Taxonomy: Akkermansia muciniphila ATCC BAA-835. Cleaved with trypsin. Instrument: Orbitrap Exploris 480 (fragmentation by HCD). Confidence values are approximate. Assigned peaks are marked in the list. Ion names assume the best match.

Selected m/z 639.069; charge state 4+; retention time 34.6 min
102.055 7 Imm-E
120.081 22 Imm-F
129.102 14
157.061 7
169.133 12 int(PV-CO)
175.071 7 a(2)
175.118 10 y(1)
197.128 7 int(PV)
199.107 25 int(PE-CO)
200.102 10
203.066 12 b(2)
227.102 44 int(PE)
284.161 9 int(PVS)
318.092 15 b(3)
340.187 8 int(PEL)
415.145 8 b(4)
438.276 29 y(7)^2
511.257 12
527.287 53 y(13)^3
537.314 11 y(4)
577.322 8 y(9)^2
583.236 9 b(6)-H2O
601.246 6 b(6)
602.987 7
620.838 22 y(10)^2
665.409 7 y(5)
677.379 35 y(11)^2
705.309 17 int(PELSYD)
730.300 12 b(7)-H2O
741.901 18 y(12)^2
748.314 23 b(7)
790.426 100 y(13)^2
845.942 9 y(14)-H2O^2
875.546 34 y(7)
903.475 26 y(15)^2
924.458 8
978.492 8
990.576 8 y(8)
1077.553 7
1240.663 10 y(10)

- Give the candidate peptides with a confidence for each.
  SDDPVSFPEPELSYDPLKFSKR
Reliability: 99%

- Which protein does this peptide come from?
  4-hydroxy-3-methylbut-2-en-1-yl diphosphate synthase (flavodoxin) (ispG, B2UKT9), residues 300 to 321.